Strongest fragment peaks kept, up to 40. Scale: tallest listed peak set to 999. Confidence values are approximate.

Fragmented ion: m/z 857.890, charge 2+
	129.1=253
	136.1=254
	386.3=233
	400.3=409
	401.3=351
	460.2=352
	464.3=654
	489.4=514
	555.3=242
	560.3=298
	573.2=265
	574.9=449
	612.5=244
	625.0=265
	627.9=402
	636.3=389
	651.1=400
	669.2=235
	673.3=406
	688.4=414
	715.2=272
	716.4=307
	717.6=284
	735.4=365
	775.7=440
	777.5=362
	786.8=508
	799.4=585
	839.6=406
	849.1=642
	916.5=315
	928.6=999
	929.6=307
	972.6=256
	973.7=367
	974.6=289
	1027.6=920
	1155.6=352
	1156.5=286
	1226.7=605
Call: GSTGGEAKVEYGDGTMR 0.99
Mods: none
Elemental formula: C69H111N21O28S
Cleavages seen: 8 of 16
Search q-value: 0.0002
Protein match: DUF2093 domain-containing protein (BK022_27295, Q8VMU8)
Observed mass: 1713.765 Da
What each peak is:
y8: 928.6
y9: 1027.6
y4: 464.3
precursor-H2O²⁺: 849.1
y11: 1226.7
y7: 799.4
b6: 489.4
b8: 688.4
y6: 636.3
y14²⁺: 735.4
y10: 1155.6
b10: 916.5
y8 13C: 929.6
b7: 560.3
y10 13C: 1156.5
immonium Y: 136.1

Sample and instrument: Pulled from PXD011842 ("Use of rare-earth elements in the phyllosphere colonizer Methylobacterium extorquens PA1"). organism=Methylorubrum extorquens PA1. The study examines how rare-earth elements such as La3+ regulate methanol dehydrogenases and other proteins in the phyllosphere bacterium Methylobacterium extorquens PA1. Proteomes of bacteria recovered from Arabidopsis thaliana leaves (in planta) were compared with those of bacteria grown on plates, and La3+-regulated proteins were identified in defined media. Experimental condition: strain: PA1; material: bacterial cells. Protein cleavage by trypsin. The fragmentation method was HCD, and the measurements were made on Orbitrap Fusion. Expect fragment mass errors of up to 0.5 m/z.